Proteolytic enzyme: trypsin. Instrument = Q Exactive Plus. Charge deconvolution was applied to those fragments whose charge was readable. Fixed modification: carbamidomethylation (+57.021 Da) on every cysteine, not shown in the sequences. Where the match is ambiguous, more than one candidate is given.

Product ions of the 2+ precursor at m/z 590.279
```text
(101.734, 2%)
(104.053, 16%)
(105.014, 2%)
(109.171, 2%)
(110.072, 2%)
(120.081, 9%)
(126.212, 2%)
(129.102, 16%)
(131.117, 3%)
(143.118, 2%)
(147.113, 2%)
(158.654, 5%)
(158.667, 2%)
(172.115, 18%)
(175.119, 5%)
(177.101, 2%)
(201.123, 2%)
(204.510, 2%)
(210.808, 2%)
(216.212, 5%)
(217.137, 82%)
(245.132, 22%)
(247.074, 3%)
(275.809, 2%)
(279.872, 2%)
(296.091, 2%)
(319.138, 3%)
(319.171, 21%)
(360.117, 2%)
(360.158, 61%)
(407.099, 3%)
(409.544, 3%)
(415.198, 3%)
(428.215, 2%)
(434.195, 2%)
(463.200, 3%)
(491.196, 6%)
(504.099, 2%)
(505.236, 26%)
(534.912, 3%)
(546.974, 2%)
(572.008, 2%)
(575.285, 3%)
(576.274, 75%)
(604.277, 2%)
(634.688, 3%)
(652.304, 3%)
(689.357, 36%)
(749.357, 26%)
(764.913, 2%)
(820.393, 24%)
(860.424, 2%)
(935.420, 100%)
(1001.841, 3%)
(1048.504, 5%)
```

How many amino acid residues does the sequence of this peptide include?
Residue count: 11.

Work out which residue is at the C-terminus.
Lysine, symbol K.

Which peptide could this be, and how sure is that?
GTSNMIACPTK - secure, 99%

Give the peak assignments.
576.27 [y5]; 360.16 [b4]; 689.36 [y6]; 505.24 [y4]; 820.39 [y7]; 129.10 [y1-18]; 104.05 [M immonium]; 491.20 [b5]; 604.28 [b6]; 147.11 [y1]

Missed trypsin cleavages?
Zero missed sites.

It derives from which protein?
Ankyrin repeat domain-containing protein 30B (ANKRD30B, Q9BXX2), residues 389 to 399.

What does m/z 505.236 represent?
The peak at m/z 505.236 is assigned to y4, which represents the last 4 residues (CPTK), charge 1+.

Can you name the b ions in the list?
b4, b5 and b6.